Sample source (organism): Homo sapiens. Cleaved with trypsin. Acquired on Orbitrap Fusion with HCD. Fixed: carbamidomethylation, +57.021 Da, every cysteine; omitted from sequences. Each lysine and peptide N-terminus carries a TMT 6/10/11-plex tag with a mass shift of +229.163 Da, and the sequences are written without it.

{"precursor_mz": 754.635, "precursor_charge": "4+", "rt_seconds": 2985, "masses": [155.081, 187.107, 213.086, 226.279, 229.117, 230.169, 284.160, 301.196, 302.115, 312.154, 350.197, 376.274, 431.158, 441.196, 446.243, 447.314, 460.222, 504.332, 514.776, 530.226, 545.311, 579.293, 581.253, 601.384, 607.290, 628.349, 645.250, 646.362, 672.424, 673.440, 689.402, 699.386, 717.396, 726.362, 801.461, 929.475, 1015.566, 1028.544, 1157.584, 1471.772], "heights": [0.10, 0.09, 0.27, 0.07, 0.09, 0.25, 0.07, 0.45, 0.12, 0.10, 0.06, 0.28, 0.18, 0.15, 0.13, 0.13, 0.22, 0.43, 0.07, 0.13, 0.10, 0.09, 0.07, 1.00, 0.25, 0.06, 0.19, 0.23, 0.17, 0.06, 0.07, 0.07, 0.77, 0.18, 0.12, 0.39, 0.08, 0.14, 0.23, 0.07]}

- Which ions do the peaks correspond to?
  m/z 376.27: y1 +K
m/z 447.31: y2 +A
m/z 504.33: y3 +G
m/z 601.38: y4 +P
m/z 301.20: y4^2
m/z 672.42: y5 +A
m/z 801.46: y6 +E
m/z 1015.57: y8 +DV
m/z 446.24: b2 +TD
m/z 545.31: b3 +V
m/z 646.36: b4 +T
m/z 717.40: b5 +A
m/z 929.48: b7 +PD
m/z 1028.54: b8 +V
m/z 1157.58: b9 +E
m/z 628.35: b4-18
m/z 699.39: b5-18
m/z 689.40: a5
m/z 155.08: internal-PG
m/z 187.11: internal-VS
m/z 213.09: internal-PD
m/z 229.12: internal-VE
m/z 302.12: internal-PGM(+15.99)
m/z 312.15: internal-PDV
m/z 431.16: internal-PGM(+15.99)E
m/z 441.20: internal-PDVE
m/z 530.23: internal-PGM(+15.99)EV
m/z 645.25: internal-PGM(+15.99)EVD
m/z 230.17: cleaved tag

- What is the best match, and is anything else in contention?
  - TDVTAPDVEVSQPGM(+15.99)EVDVEAPGAK (99%)

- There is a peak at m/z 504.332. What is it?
  The ion observed at m/z 504.332 is y3. It represents the last 3 residues (GAK), charge 1+.

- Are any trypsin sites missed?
  None.

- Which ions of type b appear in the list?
  b2, b3, b4, b5, b7, b8 and b9.

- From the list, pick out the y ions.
  y1, y2, y3, y4, y5, y6 and y8.